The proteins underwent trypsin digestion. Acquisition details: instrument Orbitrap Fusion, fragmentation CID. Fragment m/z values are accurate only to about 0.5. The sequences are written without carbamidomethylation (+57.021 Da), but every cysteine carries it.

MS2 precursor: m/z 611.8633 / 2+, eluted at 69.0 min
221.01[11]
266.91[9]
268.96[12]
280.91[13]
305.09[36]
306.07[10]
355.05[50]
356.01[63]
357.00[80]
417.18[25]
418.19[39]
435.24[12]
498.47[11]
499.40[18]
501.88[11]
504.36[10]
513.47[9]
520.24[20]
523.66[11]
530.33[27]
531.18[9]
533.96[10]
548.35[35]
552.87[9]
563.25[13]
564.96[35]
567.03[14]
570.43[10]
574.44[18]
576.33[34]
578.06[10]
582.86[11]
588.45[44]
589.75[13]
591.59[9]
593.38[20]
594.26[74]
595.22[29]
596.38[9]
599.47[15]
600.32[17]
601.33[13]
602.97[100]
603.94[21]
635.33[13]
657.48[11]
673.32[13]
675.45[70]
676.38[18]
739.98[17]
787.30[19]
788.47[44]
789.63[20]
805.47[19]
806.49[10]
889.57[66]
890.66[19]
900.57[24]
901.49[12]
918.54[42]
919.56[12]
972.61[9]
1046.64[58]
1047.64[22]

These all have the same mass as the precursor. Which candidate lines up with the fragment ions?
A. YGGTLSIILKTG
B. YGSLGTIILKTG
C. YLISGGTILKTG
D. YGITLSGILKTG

D. b and y ions with a match: 11 for A, 11 for B, 12 for C and 18 for D.

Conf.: very high, 99%
Fragment assignments: b(2) = 221.01, y(3) = 305.09, b(4)-H2O = 417.18, y(4) = 418.19, b(4) = 435.24, y(10) 2+ = 501.88, a(5) = 520.24, b(5)-H2O = 530.33, b(5)-H2O isotope = 531.18, b(5) = 548.35, y(6) = 588.45, parent-H2O 2+ = 602.97, b(6) = 635.33, y(7) = 675.45, y(7) isotope = 676.38, y(8) = 788.47, y(8) isotope = 789.63, b(8) = 805.47, b(8) isotope = 806.49, y(9) = 889.57, y(9) isotope = 890.66, b(9)-H2O = 900.57, b(9)-H2O isotope = 901.49, b(9) = 918.54, b(9) isotope = 919.56, b(10) = 1046.64, b(10) isotope = 1047.64